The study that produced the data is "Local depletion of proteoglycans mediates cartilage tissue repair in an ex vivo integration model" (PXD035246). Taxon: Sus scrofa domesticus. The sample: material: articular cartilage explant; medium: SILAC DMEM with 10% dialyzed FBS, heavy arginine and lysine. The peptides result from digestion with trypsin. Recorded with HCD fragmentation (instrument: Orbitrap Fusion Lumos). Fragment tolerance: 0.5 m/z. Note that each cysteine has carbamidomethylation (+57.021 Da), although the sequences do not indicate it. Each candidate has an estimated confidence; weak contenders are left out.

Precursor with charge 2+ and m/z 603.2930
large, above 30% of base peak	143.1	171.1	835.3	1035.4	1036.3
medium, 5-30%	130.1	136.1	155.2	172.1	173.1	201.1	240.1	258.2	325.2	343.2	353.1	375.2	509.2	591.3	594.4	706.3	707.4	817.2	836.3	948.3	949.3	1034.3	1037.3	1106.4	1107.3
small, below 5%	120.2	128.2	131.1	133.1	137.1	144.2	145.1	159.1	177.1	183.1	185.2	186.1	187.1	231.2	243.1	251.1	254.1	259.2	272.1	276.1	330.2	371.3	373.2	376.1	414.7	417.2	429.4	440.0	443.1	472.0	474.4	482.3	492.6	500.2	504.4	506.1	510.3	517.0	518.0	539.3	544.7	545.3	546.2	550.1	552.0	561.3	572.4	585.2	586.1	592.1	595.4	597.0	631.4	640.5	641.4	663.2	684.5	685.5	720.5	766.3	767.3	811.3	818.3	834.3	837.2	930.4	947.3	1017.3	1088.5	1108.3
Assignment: VASLEDSEGYK(+8.01)
Posterior probability: 99%
Modifications: a heavy SILAC label on K11 | Monoisotopic mass: 1204.5703 Da | Precursor error: +1.0 ppm
Marked peaks: [(155.2, "y1"), (375.2, "y3"), (591.3, "y5"), (706.3, "y6"), (835.3, "y7"), (948.3, "y8"), (1035.4, "y9"), (1106.4, "y10"), (171.1, "b2"), (258.2, "b3"), (371.3, "b4"), (500.2, "b5"), (817.2, "y7-H2O"), (930.4, "y8-H2O"), (1088.5, "y10-H2O"), (240.1, "b3-H2O"), (353.1, "b4-H2O"), (482.3, "b5-H2O"), (143.1, "a2"), (343.2, "a4"), (594.4, "parent-H2O^2"), (136.1, "immonium Y"), (376.1, "y3 13C"), (592.1, "y5 13C"), (707.4, "y6 13C"), (836.3, "y7 13C"), (949.3, "y8 13C"), (1036.3, "y9 13C"), (1107.3, "y10 13C")]